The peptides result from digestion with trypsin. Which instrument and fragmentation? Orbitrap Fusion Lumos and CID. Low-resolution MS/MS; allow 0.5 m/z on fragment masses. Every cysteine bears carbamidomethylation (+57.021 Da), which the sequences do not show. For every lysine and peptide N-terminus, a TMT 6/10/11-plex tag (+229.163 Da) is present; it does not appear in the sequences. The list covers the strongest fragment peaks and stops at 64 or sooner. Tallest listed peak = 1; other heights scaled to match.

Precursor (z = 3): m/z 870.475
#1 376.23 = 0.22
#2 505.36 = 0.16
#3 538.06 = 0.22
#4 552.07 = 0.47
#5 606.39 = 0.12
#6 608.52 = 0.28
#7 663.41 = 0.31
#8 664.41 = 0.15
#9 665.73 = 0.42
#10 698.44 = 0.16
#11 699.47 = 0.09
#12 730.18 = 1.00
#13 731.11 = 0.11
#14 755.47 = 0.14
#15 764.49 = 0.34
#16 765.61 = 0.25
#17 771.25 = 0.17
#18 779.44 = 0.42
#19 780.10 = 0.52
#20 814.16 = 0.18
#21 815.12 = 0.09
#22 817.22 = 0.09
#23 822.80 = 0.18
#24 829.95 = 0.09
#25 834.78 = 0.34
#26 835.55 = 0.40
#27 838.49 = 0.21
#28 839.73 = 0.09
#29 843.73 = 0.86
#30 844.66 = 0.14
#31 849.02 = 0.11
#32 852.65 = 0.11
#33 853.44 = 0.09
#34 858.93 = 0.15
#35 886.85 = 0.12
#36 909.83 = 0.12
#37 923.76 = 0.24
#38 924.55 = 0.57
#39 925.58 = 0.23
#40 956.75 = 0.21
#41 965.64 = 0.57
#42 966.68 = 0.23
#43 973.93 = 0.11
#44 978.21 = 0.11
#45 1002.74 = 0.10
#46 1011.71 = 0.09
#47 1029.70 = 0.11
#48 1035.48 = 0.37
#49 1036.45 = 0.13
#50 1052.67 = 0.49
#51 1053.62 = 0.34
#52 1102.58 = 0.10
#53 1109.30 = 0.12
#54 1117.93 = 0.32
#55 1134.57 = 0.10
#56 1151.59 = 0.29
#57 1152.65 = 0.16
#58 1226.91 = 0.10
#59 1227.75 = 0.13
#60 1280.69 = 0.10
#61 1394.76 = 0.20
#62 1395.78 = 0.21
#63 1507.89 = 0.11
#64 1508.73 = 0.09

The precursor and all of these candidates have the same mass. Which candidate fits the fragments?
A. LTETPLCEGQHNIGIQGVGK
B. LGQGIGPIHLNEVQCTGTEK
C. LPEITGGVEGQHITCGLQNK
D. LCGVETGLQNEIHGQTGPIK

Option B.

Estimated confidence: 99%
Fragment assignments:
* 376.23 = y1
* 505.36 = y2
* 606.39 = y3
* 663.41 = y4
* 764.49 = y5
* 924.55 = y6
* 1052.67 = y7
* 1151.59 = y8
* 1280.69 = y9
* 1394.76 = y10
* 1507.89 = y11
* 822.80 = y12++
* 956.75 = y15++
* 698.44 = b5
* 755.47 = b6
* 852.65 = b7
* 965.64 = b8
* 1102.58 = b9
* 552.07 = b9++
* 608.52 = b10++
* 665.73 = b11++
* 730.18 = b12++
* 779.44 = b13++
* 843.73 = b14++
* 923.76 = b15++
* 973.93 = b16++
* 1002.74 = b17++
* 1117.93 = b19++
* 835.55 = b7-NH3
* 1134.57 = y8-NH3 or y19++
* 664.41 = y4 isotope
* 699.47 = b5 isotope
* 925.58 = y6 isotope
* 966.68 = b8 isotope
* 1053.62 = y7 isotope
* 1152.65 = y8 isotope
* 1395.78 = y10 isotope
* 1508.73 = y11 isotope